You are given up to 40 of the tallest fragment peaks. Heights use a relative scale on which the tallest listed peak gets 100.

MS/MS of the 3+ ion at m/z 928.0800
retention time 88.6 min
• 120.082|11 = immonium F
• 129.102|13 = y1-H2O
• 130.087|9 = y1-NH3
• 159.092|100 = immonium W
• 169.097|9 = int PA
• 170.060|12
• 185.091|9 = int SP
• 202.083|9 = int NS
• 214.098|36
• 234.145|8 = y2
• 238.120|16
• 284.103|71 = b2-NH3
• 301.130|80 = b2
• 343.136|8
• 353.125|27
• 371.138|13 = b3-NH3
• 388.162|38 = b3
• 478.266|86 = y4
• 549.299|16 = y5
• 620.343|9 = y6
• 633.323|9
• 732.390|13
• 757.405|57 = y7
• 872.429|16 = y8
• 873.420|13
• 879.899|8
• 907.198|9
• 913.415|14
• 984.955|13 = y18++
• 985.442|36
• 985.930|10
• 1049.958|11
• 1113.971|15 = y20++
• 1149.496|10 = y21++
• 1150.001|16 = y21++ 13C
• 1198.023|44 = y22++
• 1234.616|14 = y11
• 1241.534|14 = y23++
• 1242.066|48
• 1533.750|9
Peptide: WNSPAEEGSSDC[Carbamidomethyl]EVFSKN[Deamidated]HAAPFSK - confident, 99%
Formula: C120H172N32O43S | Calculated monoisotopic mass: 2781.1977 Da | Matched intensity: 71% | Bonds covered: 12 of 24 | Organism: Homo sapiens | Observed mass: 2781.218 Da | Residues the ladder does not order: W1-N2, G8-V14, F15-K17, P22-F23, S24-K25

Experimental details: Material from Homo sapiens was analysed. The sample: material: cell line. The proteins had been digested by trypsin. Fragmentation by HCD.